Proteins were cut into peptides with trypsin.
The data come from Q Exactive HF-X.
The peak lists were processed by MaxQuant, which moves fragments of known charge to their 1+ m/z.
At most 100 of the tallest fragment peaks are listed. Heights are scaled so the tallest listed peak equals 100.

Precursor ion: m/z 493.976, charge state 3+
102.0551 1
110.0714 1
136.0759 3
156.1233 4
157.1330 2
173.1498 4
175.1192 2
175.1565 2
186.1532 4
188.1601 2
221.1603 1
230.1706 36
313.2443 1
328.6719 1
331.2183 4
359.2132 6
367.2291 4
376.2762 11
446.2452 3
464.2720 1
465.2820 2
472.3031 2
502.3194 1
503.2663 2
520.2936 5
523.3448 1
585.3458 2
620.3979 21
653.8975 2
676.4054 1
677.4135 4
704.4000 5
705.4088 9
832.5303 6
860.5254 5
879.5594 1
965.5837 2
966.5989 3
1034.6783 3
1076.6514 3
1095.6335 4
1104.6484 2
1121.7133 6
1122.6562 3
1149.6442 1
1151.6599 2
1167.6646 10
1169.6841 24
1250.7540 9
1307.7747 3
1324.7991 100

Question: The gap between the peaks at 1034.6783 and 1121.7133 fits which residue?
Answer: Observed difference: 87.0350. Matching residue: serine (S). Residue mass: 87.0320.

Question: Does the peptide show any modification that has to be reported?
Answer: Yes, it bears a TMT 6/10/11-plex tag on the N-terminus, a TMT 6/10/11-plex tag on K4 and a TMT 6/10/11-plex tag on K7.

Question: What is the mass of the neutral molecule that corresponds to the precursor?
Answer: From (m/z − 1.00728) × 3 we get 1478.906 Da.

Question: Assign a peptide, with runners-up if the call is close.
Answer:
1. [TMT6plex]-ESGK[TMT6plex]PFK[TMT6plex] (confidence 99%)

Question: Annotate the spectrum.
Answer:
mz,ion
102.0551,immonium E
230.1706,intact tag
331.2183,a1
359.2132,b1
376.2762,y1
446.2452,b2
503.2663,b3
523.3448,y2
620.3979,y3
832.5303,a4
860.5254,b4
1034.6783,y5
1076.6514,a6
1104.6484,b6
1121.7133,y6

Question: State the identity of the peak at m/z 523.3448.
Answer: m/z 523.3448 is y2: the last 2 residues (FK), charge 1+.

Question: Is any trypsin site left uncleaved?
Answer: No missed sites.